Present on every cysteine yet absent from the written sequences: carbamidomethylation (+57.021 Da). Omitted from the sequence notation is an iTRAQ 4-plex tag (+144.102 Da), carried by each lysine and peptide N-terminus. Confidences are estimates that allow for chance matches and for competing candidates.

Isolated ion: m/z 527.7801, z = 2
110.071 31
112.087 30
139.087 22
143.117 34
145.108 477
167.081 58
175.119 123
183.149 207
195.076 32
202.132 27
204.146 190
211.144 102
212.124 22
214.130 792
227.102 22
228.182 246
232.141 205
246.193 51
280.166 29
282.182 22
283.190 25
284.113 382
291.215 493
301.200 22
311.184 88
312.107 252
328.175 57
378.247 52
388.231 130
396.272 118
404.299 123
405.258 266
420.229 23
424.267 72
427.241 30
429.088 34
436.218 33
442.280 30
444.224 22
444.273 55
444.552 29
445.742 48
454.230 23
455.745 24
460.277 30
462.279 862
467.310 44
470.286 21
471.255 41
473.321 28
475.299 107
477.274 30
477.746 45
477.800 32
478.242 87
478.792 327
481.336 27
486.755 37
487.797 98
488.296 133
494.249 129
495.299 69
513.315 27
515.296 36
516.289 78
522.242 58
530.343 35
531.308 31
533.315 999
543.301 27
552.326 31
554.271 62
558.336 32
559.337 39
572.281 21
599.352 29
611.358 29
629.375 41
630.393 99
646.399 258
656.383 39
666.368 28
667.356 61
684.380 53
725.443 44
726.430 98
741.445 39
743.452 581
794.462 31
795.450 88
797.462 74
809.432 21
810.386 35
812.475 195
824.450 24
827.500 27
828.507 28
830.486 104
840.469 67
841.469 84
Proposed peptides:
- S(+79.97)PLAGNK 0.99
Chemical formula: C37[13C]6H76N11[15N]2O15P; Error: -0.7 ppm; Explained intensity: 55%; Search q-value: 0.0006; Source protein: Lysine-specific demethylase PHF2 (PHF2, O75151); Location: 625-631; Neutral mass: 1053.546 Da
Annotated peaks:
* 145.108 = cleaved tag
* 183.149 = internal PL-CO
* 211.144 = internal PL
* 282.182 = internal PLA
* 284.113 = a1
* 291.215 = y1
* 311.184 = b2-H3PO4
* 312.107 = b1
* 388.231 = y2-NH3
* 405.258 = y2
* 424.267 = b3-H3PO4
* 462.279 = y3
* 478.792 = parent-H3PO4²⁺
* 494.249 = a3
* 495.299 = b4-H3PO4
* 516.289 = y4-NH3
* 522.242 = b3
* 533.315 = y4
* 552.326 = b5-H3PO4
* 629.375 = y5-NH3
* 646.399 = y5
* 666.368 = b6-H3PO4
* 726.430 = y6-NH3
* 743.452 = y6

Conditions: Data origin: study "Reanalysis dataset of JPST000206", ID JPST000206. Species sampled: Homo sapiens. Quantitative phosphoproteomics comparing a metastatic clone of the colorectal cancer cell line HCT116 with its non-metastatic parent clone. Experimental condition: strain: HCT116; material: cells; extract: IMAC phosphopeptide enrichment; itraq mix: metastatic clone (116, 117) and non-metastatic parent clone (114, 115). Proteins were digested with trypsin. Analysis was carried out on LTQ Orbitrap Velos.